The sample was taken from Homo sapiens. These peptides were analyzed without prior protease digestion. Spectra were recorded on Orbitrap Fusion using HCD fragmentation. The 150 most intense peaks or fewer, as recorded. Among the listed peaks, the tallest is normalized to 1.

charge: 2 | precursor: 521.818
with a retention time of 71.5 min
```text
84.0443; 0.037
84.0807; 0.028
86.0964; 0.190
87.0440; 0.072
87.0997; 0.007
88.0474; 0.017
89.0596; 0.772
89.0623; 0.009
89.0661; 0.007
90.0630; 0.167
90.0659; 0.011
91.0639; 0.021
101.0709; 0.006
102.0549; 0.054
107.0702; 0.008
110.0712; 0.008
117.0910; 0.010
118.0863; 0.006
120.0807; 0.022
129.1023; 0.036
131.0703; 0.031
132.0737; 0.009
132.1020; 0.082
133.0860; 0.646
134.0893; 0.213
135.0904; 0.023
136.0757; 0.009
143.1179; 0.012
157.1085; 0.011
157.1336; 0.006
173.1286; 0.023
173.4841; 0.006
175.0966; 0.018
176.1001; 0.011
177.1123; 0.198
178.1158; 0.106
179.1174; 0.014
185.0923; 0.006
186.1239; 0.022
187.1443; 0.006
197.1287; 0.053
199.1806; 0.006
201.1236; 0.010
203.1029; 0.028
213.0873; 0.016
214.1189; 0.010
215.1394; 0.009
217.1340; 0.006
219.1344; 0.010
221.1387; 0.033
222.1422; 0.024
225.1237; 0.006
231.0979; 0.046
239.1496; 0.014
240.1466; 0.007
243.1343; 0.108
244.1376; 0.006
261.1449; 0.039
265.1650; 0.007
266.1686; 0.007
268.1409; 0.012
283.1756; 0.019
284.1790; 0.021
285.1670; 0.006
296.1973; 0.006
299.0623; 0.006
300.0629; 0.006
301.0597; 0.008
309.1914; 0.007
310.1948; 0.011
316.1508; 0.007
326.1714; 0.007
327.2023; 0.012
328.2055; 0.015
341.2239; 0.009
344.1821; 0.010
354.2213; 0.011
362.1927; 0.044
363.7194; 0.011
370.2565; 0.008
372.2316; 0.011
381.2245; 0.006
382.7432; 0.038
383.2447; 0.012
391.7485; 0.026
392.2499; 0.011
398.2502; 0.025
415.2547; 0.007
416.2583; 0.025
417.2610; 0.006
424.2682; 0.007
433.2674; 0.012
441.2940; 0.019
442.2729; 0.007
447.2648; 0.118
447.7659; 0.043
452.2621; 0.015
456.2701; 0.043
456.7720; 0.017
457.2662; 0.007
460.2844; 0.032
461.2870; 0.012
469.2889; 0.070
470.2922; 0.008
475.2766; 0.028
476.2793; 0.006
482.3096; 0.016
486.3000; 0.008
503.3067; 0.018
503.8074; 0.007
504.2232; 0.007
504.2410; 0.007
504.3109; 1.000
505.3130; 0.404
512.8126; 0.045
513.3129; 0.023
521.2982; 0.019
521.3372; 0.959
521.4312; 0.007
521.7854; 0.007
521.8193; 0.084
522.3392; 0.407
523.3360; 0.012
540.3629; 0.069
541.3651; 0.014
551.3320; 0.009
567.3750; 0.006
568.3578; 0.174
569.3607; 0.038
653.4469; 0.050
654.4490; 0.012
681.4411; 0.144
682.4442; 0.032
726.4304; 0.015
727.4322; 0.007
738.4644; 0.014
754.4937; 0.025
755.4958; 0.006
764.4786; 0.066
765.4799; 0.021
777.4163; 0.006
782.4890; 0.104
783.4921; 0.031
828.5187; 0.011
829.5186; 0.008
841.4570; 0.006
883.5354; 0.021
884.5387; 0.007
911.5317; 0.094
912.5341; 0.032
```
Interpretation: RQLAVLTEL
Est. probability: 0.99
Mods: none
Formula: C46H83N13O14
Calculated mass: 1041.6182 Da
Backbone bonds with an ion: 7 of 8
From protein: Ubiquitin-protein ligase E3C (UBE3C, Q15386)
Protein positions: 681-689
Order taken from the database: R1-Q2
Matched peaks: 132.1020: y(1); 261.1449: y(2); 362.1927: y(3); 475.2766: y(4); 285.1670: b(2); 398.2502: b(3); 469.2889: b(4); 568.3578: b(5); 681.4411: b(6); 341.2239: b(6) 2+; 782.4890: b(7); 391.7485: b(7) 2+; 911.5317: b(8); 456.2701: b(8) 2+; 243.1343: y(2)-H2O; 344.1821: y(3)-H2O; 457.2662: y(4)-H2O; 268.1409: b(2)-NH3; 381.2245: b(3)-NH3; 452.2621: b(4)-NH3; 551.3320: b(5)-NH3; 764.4786: b(7)-H2O; 382.7432: b(7)-H2O 2+; 447.2648: b(8)-H2O 2+; 370.2565: a(3); 441.2940: a(4); 540.3629: a(5); 653.4469: a(6); 754.4937: a(7); 883.5354: a(8); 512.8126: p-H2O 2+; 521.8193: p 2+; 84.0443: Imm-E-H2O; 86.0964: Imm-L/I; 101.0709: Imm-Q; 102.0549: Imm-E; 87.0997: Imm-L/I isotope; 244.1376: y(2)-H2O isotope; 383.2447: b(7)-H2O 2+ isotope; 392.2499: b(7) 2+ isotope; 447.7659: b(8)-H2O 2+ isotope; 456.7720: b(8) 2+ isotope; 470.2922: b(4) isotope; 476.2793: y(4) isotope; 513.3129: p-H2O 2+ isotope; 541.3651: a(5) isotope; 569.3607: b(5) isotope; 654.4490: a(6) isotope; 682.4442: b(6) isotope; 755.4958: a(7) isotope; 765.4799: b(7)-H2O isotope; 783.4921: b(7) isotope; 884.5387: a(8) isotope; 912.5341: b(8) isotope